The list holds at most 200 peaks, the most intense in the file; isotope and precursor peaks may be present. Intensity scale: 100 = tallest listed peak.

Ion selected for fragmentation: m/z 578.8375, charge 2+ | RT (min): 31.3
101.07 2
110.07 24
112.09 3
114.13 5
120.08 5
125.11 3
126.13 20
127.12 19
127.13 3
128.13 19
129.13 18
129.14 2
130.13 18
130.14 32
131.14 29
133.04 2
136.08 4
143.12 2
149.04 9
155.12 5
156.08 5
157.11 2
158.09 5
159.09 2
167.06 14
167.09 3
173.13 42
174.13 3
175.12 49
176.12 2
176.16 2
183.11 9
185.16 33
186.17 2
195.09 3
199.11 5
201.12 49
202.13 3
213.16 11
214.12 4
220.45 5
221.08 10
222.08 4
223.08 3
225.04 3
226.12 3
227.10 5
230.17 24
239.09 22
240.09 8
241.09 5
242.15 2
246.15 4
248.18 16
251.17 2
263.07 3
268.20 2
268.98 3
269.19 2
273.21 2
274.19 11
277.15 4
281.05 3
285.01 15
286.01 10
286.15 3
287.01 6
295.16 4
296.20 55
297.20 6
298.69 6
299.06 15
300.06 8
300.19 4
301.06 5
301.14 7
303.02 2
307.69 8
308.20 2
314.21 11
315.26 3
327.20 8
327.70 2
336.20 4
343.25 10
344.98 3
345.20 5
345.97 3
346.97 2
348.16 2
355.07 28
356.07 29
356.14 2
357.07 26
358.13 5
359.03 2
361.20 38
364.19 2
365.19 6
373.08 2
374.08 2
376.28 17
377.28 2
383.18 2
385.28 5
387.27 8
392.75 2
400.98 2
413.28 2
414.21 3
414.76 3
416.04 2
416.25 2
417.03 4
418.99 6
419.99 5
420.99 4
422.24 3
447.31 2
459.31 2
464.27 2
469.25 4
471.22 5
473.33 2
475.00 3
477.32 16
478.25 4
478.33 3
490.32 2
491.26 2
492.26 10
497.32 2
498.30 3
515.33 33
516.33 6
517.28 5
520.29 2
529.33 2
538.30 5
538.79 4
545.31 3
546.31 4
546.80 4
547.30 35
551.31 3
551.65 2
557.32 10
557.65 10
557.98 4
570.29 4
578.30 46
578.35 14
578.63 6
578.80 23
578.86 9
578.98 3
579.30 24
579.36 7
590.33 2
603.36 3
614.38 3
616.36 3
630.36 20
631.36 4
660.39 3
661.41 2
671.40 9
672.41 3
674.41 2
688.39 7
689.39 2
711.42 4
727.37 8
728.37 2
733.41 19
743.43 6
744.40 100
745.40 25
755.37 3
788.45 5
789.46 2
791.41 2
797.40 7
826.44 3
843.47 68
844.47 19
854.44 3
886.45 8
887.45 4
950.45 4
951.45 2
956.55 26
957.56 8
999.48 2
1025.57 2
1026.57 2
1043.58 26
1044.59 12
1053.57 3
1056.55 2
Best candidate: LSLVNDQLVR 99%
Formula: C50H89N15O16
Precursor mass error: -0.6 ppm
Explained intensity: 48%
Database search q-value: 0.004
Protein's organism: Oceanidesulfovibrio marinus
Order taken from the database: none
Assigned peaks:
| m/z | ion |
|---|---|
| 101.07 | imm(Q) |
| 112.09 | imm(R-NH3) |
| 126.13 | tag reporter |
| 127.12 | tag reporter |
| 127.13 | tag reporter |
| 128.13 | tag reporter |
| 129.13 | tag reporter |
| 129.14 | tag reporter |
| 130.13 | tag reporter |
| 130.14 | tag reporter |
| 131.14 | tag reporter |
| 157.11 | y1-H2O |
| 158.09 | y1-NH3 |
| 173.13 | a2 |
| 174.13 | a2 isotope |
| 175.12 | y1 |
| 176.12 | y1 isotope |
| 183.11 | b2-H2O |
| 185.16 | int LV-CO |
| 186.17 | int LV-CO isotope |
| 201.12 | b2 |
| 202.13 | b2 isotope |
| 213.16 | int LV |
| 214.12 | int VN |
| 242.15 | int QL |
| 274.19 | y2 |
| 296.20 | b3-H2O |
| 297.20 | b3-H2O isotope |
| 300.19 | int SLV |
| 314.21 | b3 |
| 327.20 | int LVN |
| 358.13 | int NDQ |
| 364.19 | y6-NH3^2+ |
| 385.28 | a4 |
| 387.27 | y3 |
| 413.28 | b4 |
| 422.24 | y7^2+ |
| 471.22 | int NDQL |
| 497.32 | y4-H2O |
| 498.30 | y4-NH3 |
| 515.33 | y4 |
| 516.33 | y4 isotope |
| 630.36 | y5 |
| 631.36 | y5 isotope |
| 727.37 | y6-NH3 |
| 728.37 | y6-NH3 isotope |
| 744.40 | y6 |
| 745.40 | y6 isotope |
| 826.44 | y7-NH3 |
| 843.47 | y7 |
| 844.47 | y7 isotope |
| 956.55 | y8 |
| 957.56 | y8 isotope |
| 1025.57 | y9-H2O |
| 1026.57 | y9-H2O isotope |
| 1043.58 | y9 |
| 1044.59 | y9 isotope |

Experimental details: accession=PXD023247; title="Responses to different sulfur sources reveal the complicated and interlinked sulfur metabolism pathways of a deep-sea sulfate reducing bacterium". The sample was prepared from Oceanidesulfovibrio marinus. Cells lysed by sonication in 8 M urea; reduced, alkylated, trypsin digested; TMT labelled, pooled; high-pH reverse-phase fractionation; nanoLC-MS/MS on Q Exactive Plus, NSI positive mode, data-dependent acquisition. Sample details: run type: fraction series; strain: CS1; material: cells. Enzyme used for proteolysis: trypsin. For these measurements the instrument was Q Exactive Plus and fragmentation was done by HCD.